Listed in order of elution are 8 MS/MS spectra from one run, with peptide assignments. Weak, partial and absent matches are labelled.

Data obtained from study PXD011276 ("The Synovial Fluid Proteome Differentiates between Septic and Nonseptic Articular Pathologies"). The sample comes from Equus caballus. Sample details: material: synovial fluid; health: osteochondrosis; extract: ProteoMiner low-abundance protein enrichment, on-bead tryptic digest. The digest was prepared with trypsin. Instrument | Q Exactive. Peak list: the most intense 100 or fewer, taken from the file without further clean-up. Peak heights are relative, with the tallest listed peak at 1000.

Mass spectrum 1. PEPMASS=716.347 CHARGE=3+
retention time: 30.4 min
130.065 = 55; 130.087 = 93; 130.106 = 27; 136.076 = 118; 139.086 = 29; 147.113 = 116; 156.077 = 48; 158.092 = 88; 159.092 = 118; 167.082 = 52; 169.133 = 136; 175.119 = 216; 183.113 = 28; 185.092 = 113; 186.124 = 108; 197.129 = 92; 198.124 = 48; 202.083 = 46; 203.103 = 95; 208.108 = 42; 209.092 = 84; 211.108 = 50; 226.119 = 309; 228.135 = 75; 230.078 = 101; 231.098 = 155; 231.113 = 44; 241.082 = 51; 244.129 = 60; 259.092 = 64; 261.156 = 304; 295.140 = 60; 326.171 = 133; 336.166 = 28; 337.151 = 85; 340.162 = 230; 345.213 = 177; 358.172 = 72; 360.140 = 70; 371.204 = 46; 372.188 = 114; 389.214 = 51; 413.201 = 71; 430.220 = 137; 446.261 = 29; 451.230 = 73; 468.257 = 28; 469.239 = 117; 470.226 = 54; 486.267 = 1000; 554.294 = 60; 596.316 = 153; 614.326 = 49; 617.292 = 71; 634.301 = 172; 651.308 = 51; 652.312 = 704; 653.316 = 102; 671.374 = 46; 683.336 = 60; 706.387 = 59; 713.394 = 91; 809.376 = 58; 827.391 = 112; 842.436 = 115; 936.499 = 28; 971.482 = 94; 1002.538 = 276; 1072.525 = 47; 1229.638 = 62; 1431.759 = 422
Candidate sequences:
  [Carbamidomethyl]-DGKPVESGFTTEEVQPQNK, probability 75%
Interpreted peaks:
y_1-NH3: 130.09
y_1: 147.11
int. PV-CO: 169.13
int. TT-H2O: 185.09
int. GK: 186.12
int. PV: 197.13
int. QP-CO: 198.12
a_2: 202.08
int. TT: 203.10
int. QP: 226.12
int. VQ: 228.14
b_2: 230.08
int. TE: 231.10
int. EE-H2O: 241.08
y_2-NH3: 244.13
int. EE: 259.09
y_2: 261.16
int. PVE: 326.17
b_3-H2O: 340.16
b_3: 358.17
int. TEE: 360.14
y_3-H2O: 371.20
y_3-NH3: 372.19
y_3: 389.21
int. PVES: 413.20
y_4-H2O: 468.26
y_4-NH3: 469.24
int. PVESG: 470.23
y_4: 486.27
b_5: 554.29
y_5: 614.33
int. PVESGF: 617.29
y_11-NH3^2: 652.31
b_6: 683.34
y_6: 713.39
b_8-H2O: 809.38
b_8: 827.39
y_7: 842.44
y_8: 971.48
y_9: 1072.53

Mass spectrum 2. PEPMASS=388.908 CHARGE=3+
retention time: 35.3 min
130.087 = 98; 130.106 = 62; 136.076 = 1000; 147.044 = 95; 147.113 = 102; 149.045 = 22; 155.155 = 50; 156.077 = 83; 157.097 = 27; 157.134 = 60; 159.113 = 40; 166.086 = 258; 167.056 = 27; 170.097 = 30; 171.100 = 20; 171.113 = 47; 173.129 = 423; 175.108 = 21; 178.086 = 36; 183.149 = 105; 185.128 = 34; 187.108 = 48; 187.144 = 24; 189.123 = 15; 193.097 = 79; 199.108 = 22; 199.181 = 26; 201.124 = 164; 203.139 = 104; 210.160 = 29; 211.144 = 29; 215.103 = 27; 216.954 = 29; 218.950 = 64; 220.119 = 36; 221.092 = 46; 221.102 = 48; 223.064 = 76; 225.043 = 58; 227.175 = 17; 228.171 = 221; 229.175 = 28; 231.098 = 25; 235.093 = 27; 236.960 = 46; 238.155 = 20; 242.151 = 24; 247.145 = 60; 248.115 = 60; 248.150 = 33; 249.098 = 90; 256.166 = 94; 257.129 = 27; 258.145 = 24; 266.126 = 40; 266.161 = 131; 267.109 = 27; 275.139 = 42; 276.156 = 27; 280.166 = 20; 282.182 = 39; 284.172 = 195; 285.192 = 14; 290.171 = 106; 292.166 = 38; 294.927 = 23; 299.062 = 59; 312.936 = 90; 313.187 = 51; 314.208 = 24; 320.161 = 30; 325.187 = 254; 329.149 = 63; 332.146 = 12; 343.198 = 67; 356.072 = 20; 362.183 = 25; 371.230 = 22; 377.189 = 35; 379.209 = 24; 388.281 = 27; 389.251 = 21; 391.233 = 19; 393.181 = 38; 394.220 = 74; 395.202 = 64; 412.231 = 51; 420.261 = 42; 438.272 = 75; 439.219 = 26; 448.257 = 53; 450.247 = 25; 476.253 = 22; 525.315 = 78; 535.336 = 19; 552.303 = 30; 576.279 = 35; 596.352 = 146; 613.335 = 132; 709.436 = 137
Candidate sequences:
  [Carbamidomethyl]-VVSILAIQHK, probability 85%
Interpreted peaks:
y_1-NH3: 130.09
y_1: 147.11
b_1: 157.10
a_2: 228.17
a_2 iso1: 229.18
b_2-H2O: 238.16
b_2: 256.17
y_2-H2O: 266.16
y_2: 284.17
int. AIQ: 313.19
int. SIL: 314.21
b_3-H2O: 325.19
b_3: 343.20
int. IQH: 379.21
y_3-H2O: 394.22
y_3-NH3: 395.20
y_3: 412.23
b_4-H2O: 438.27
int. AIQH: 450.25
y_4: 525.32
y_5: 596.35
y_6: 709.44

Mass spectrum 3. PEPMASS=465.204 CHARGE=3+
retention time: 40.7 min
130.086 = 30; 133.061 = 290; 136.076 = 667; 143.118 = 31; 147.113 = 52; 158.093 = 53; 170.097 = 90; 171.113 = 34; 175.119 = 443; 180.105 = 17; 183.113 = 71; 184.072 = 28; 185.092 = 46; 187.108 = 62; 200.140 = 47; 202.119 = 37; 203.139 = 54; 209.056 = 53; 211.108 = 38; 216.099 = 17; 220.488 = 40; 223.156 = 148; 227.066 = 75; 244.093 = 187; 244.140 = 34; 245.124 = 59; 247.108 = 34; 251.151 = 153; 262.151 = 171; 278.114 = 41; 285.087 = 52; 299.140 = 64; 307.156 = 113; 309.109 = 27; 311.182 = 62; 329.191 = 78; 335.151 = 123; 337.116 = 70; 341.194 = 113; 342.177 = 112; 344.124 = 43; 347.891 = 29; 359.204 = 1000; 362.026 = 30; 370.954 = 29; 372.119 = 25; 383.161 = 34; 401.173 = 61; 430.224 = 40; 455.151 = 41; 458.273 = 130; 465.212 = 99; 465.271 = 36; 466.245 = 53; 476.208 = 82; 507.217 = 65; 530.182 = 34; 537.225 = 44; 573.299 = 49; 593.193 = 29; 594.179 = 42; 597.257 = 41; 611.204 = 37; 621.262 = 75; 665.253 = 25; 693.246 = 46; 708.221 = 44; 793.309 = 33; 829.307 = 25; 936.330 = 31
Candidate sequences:
  DQYYNIDVPSR and an aluminium ion in place of three protons (+23.958 Da), position not fixed by the fragments, probability 90%
Interpreted peaks:
imm. Y: 136.08
y_1-NH3: 158.09
y_1: 175.12
y_3^2: 180.11
int. PS: 185.09
y_2-H2O: 244.14
y_2-NH3: 245.12
y_2: 262.15
int. YN: 278.11
y_3-H2O: 341.19
y_3-NH3: 342.18
y_3: 359.20
y_4: 458.27
y_5: 573.30
b_4: 594.18
b_5: 708.22
b_7: 936.33

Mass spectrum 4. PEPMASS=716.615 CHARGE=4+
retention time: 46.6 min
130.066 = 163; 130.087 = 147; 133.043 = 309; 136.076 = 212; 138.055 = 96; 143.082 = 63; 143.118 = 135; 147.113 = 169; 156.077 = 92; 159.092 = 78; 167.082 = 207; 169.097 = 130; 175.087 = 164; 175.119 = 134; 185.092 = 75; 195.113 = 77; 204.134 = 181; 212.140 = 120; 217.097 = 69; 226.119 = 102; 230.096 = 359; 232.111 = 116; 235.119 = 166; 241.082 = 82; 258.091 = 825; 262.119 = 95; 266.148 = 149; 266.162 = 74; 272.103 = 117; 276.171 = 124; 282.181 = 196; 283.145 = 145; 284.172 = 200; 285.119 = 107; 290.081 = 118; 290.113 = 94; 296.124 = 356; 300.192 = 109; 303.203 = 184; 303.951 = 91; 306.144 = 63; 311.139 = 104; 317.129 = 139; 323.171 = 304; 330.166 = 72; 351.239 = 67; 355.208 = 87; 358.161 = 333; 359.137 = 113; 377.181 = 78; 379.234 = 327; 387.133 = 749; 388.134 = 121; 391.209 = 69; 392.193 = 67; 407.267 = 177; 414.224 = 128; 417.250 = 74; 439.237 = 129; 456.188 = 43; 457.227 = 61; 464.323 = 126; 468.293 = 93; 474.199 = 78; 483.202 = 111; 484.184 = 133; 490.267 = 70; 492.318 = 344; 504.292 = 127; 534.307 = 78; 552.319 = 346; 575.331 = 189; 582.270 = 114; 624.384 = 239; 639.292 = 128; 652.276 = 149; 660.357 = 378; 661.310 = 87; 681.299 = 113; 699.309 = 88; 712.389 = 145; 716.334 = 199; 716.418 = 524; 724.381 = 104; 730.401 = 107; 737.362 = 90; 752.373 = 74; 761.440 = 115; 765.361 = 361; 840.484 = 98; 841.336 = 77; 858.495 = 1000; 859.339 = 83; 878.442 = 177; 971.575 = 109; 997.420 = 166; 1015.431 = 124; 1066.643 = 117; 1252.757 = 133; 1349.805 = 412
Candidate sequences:
  W[Oxidation]SSPPQC[Carbamidomethyl]VGIPC[Carbamidomethyl]EPPALIPHGVLAHK, probability 75%
Interpreted peaks:
y_1-NH3: 130.09
imm. C(cam): 133.04
y_1: 147.11
imm. W: 159.09
a_1: 175.09
a_2: 262.12
int. PPA: 266.15
y_2-H2O: 266.16
b_2-H2O: 272.10
int. PAL: 282.18
y_2: 284.17
b_2: 290.11
int. C[Carbamidomethyl]VG: 317.13
int. PPQ: 323.17
y_3: 355.21
b_3-H2O: 359.14
int. PPAL: 379.23
int. PC[Carbamidomethyl]E: 387.13
int. PC[Carbamidomethyl]E iso1: 388.13
int. PHGV: 391.21
b_4-H2O: 456.19
y_4: 468.29
b_4: 474.20
int. PPQC[Carbamidomethyl]: 483.20
int. PC[Carbamidomethyl]EP: 484.18
int. PPALI: 492.32
int. PHGVL: 504.29
int. PHGVLA: 575.33
int. PPQC[Carbamidomethyl]V: 582.27
y_6: 624.38
int. PPQC[Carbamidomethyl]VG: 639.29
int. PC[Carbamidomethyl]EPPA: 652.28
b_6-H2O: 681.30
b_6: 699.31
y_7: 761.44
b_7-H2O: 841.34
y_8: 858.50
b_7: 859.34
y_9: 971.58
b_9-H2O: 997.42
b_9: 1015.43
y_12: 1252.76
y_13: 1349.81

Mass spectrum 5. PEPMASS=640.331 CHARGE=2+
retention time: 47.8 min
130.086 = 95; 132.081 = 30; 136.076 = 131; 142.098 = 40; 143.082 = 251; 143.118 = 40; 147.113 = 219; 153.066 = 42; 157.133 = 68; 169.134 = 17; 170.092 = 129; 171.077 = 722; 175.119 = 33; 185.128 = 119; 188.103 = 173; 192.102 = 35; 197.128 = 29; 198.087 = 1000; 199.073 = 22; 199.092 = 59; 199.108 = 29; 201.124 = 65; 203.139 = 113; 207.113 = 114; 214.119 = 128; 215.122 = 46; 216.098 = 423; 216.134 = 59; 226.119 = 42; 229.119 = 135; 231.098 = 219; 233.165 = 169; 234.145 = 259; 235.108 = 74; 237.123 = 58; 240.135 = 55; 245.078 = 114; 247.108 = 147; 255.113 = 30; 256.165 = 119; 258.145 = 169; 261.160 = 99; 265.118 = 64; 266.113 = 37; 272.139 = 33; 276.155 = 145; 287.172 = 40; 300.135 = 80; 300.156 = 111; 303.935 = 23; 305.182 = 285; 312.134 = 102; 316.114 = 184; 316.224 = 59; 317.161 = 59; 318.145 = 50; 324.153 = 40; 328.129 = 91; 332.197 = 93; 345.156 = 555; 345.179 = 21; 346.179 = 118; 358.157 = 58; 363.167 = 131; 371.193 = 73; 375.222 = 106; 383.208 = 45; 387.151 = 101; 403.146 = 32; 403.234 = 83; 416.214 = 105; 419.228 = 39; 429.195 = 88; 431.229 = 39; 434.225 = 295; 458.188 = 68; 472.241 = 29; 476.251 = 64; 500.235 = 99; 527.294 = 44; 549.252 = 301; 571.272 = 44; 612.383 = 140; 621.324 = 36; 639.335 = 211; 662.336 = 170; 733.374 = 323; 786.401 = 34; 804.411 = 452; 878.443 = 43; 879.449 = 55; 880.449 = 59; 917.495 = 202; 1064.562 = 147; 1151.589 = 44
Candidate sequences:
  [Carbamidomethyl]-ASFLAAIDEASK, probability 90%
Interpreted peaks:
y_1-NH3: 130.09
int. AA: 143.08
y_1: 147.11
int. LA-CO: 157.13
int. LA: 185.13
a_2: 188.10
b_2-H2O: 198.09
b_2-H2O iso1: 199.09
int. ID-CO: 201.12
int. SF-CO: 207.11
b_2: 216.10
y_2-H2O: 216.13
int. ID: 229.12
int. FL-CO: 233.17
y_2: 234.15
int. SF: 235.11
int. DE: 245.08
int. LAA: 256.17
int. FL: 261.16
y_3-H2O: 287.17
int. AID: 300.16
y_3: 305.18
int. DEA: 316.11
int. FLA: 332.20
b_3-H2O: 345.16
b_3: 363.17
int. AAID: 371.19
int. DEAS: 403.15
int. FLAA: 403.23
y_4-H2O: 416.21
int. SFLA: 419.23
y_4: 434.23
b_4: 476.25
y_5: 549.25
y_6: 662.34
y_7: 733.37
y_8-H2O: 786.40
y_8: 804.41
y_9: 917.50
y_10: 1064.56
y_11: 1151.59

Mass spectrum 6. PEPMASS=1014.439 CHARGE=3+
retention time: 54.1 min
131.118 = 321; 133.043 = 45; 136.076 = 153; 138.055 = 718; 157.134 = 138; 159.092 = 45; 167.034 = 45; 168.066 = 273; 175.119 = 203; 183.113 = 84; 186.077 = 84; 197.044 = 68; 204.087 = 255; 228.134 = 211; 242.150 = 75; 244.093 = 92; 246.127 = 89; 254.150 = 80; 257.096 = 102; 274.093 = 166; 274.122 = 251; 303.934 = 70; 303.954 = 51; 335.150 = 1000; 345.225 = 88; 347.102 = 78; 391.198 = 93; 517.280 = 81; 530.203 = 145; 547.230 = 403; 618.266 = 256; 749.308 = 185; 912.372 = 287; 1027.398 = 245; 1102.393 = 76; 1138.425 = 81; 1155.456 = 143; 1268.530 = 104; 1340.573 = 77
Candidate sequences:
  LC[Carbamidomethyl]ADEEC[Carbamidomethyl]SHPISMAVALQDYMAPDC[Carbamidomethyl]R selected as M+2, probability 90%
Interpreted peaks:
imm. C(cam): 133.04
imm. Y: 136.08
y_1: 175.12
int. LQ: 242.15
int. QD: 244.09
a_2: 246.13
b_2: 274.12
y_2: 335.15
int. C[Carbamidomethyl]AD: 347.10
y_4-NH3: 530.20
y_4: 547.23
y_5: 618.27
y_6: 749.31
y_7: 912.37
y_8: 1027.40
b_9: 1102.39
y_9-NH3: 1138.43
y_9: 1155.46
y_10: 1268.53

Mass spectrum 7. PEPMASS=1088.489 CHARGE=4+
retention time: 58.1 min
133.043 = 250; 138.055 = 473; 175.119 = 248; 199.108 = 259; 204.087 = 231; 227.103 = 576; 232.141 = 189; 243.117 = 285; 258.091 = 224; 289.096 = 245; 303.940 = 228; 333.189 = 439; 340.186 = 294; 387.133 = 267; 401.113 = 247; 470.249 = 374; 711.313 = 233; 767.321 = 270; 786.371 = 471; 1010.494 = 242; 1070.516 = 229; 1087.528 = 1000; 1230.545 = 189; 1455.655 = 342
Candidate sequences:
  ISC[Carbamidomethyl]QFMLC[Carbamidomethyl]PELPPNC[Carbamidomethyl]IETVVAADSC[Carbamidomethyl]PQC[Carbamidomethyl]GQVGC[Carbamidomethyl]VHTGR selected as M+3, probability 55%
Interpreted peaks:
imm. C(cam): 133.04
y_1: 175.12
int. PE-CO: 199.11
int. PE: 227.10
y_2: 232.14
int. C[Carbamidomethyl]P: 258.09
int. C[Carbamidomethyl]Q: 289.10
y_3: 333.19
int. PEL: 340.19
int. C[Carbamidomethyl]PE: 387.13
y_4: 470.25
int. PPNC[Carbamidomethyl]IE: 711.31
b_6: 767.32
y_7: 786.37
y_10: 1070.52
y_11: 1230.55
y_13: 1455.66

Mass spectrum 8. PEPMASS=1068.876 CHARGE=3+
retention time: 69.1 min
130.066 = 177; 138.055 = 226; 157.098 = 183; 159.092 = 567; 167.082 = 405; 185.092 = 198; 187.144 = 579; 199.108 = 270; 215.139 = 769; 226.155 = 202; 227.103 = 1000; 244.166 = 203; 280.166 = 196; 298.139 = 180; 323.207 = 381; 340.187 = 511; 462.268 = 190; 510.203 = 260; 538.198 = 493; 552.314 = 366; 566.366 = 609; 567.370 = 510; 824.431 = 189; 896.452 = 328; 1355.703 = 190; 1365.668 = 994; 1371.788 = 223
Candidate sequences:
  TLVPEFHPISSFWPSLPSGIDAAYEVTSR selected as M+1, probability 60%
Interpreted peaks:
imm. W: 159.09
a_2: 187.14
b_2: 215.14
y_4: 462.27
b_7: 824.43
y_8: 896.45
b_12: 1355.70
y_13: 1365.67